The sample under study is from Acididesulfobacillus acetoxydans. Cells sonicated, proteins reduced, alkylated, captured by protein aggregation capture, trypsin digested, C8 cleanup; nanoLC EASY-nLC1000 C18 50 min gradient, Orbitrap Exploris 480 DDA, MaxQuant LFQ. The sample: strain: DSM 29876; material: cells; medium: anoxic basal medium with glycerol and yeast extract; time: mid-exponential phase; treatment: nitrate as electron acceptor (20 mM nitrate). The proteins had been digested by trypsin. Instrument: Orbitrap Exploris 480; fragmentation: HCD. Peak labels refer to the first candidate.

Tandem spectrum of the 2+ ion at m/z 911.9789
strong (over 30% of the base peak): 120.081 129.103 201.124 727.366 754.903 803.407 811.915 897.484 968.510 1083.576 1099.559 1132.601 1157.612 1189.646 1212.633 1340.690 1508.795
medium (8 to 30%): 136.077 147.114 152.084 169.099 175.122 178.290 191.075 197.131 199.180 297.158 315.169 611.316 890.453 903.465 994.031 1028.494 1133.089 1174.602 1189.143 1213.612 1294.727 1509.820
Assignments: 175.122 = y1 +R; 727.366 = y6; 897.484 = y8 +GI; 968.510 = y9 +A; 1099.559 = y10 +M; 1212.633 = y11 +L; 1340.690 = y12 +Q; 1508.795 = y14 +PA; 754.903 = y14^2; 811.915 = y15^2 +N; 201.124 = b2 +TV; 315.169 = b3 +N; 611.316 = b6 +PAQ; 803.407 = y15-17^2; 297.158 = b3-18; 903.465 = p-17^2; 169.099 = int. PA
Peptide matches: {"TVNPAQLMAGISHAAWR": 0.99}
Modified residues: none
Elemental formula: C80H127N25O22S
Calculated mass: 1821.9308 Da
Mass error: +6.8 ppm
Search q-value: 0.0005
Source protein: Glucose-6-phosphate isomerase (pgi, A0A8S0XBH7)
Residues: 252-268
Observed mass: 1821.943 Da
Order taken from the database: T1-V2, P4-A5, G10-I11, S12-W16